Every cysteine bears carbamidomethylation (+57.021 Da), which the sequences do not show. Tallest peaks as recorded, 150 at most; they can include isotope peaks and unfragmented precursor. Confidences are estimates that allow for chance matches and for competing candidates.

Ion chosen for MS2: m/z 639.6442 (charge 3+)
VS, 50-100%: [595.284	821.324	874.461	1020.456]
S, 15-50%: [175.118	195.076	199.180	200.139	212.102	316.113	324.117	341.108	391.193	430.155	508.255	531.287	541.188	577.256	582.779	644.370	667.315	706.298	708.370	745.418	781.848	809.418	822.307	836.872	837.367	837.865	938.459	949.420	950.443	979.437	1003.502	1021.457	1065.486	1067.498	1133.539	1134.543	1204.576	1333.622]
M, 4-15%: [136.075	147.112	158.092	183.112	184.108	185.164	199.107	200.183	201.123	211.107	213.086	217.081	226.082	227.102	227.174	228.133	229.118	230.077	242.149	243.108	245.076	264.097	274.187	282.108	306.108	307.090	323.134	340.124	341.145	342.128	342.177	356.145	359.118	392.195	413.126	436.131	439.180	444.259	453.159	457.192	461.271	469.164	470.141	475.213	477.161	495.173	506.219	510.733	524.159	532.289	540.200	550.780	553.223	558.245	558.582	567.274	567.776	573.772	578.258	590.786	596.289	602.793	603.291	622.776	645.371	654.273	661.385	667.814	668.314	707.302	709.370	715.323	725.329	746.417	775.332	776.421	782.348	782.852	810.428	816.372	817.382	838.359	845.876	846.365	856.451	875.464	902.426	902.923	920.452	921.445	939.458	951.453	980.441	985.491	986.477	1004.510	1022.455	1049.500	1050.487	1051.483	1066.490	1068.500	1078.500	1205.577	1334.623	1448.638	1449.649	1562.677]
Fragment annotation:
* 175.12 = y1 +R
* 391.19 = y3 +TD
* 506.22 = y4 +D
* 577.26 = y5 +A
* 706.30 = y6 +E
* 821.32 = y7 +D
* 949.42 = y8 +K
* 475.21 = y8++
* 1020.46 = y9 +A
* 510.73 = y9++
* 1133.54 = y10 +I
* 567.27 = y10++
* 1204.58 = y11 +A
* 602.79 = y11++
* 1333.62 = y12 +E
* 667.32 = y12++
* 1448.64 = y13 +D
* 1562.68 = y14 +N
* 781.85 = y14++
* 845.88 = y15++ +Q
* 902.43 = y16++ +L
* 227.17 = b2 +IL
* 158.09 = y1-NH3
* 836.87 = y15-H2O++
* 837.37 = y15-NH3++
* 199.18 = a2
* 316.11 = int(DEA)
* 341.11 = int(NDE-H2O)
* 359.12 = int(NDE)
* 430.16 = int(NDEA)
* 200.18 = a2 isotope
* 392.20 = y3 isotope
* 567.78 = y10++ isotope
* 578.26 = y5 isotope
* 603.29 = y11++ isotope
* 667.81 = y12++ isotope
* 668.31 = y12++ 2nd isotope
* 707.30 = y6 isotope
* 782.35 = y14++ isotope
* 782.85 = y14++ 2nd isotope
* 837.87 = y15-NH3++ isotope
* 902.92 = y16++ isotope
* 1021.46 = y9 isotope
* 1022.46 = y9 2nd isotope
* 1134.54 = y10 isotope
* 1205.58 = y11 isotope
* 1334.62 = y12 isotope
* 1449.65 = y13 isotope
Best hit: ILQNDEAIAKDEADTDR
Probability correct: 99%
Chemical formula: C78H129N23O33
Calculated monoisotopic mass: 1915.9123 Da
Mass error: -0.8 ppm
Bonds covered: 15 of 16
Observed mass: 1915.911 Da
Order taken from the database: T15-D16

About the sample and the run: The sample was sourced from Mytilus edulis. The enzyme used for digestion was trypsin. The experiment used Q Exactive as its mass spectrometer.